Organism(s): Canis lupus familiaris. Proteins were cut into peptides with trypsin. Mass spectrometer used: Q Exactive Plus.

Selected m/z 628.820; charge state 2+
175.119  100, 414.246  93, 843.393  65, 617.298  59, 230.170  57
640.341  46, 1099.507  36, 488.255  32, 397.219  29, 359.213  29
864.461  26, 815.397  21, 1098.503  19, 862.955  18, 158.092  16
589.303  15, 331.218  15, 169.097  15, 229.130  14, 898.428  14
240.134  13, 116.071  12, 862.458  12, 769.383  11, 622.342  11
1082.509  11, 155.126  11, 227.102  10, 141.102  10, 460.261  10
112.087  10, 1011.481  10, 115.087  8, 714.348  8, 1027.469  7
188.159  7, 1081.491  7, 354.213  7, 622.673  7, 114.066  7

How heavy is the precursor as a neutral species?
Evaluating 2 × (m/z − 1.00728) gives 1255.625 Da.

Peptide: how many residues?
The peptide is 9 residues long.

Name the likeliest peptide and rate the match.
[+229.1629]-EEEPEPAAR (confident, 99%)

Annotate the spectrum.
112.087 = immonium R-NH3; 141.102 = int. PA-CO; 158.092 = y1-NH3+; 169.097 = int. PA; 175.119 = y1+; 227.102 = int. EP; 229.130 = y2-NH3+; 230.170 = intact tag; 240.134 = int. PAA; 331.218 = a1+; 359.213 = b1+; 397.219 = y4-NH3+; 414.246 = y4+; 460.261 = a2+; 488.255 = b2+; 589.303 = a3+; 617.298 = b3+; 640.341 = y6+; 714.348 = b4+; 769.383 = y7+; 815.397 = a5+; 843.393 = b5+; 898.428 = y8+; 1011.481 = b7+

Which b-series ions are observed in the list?
b1, b2, b3, b4, b5 and b7.

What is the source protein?
G protein-coupled receptor 37 (GPR37, A0A8C0RKU2), residues 73 to 81.

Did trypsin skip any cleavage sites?
No missed cleavages.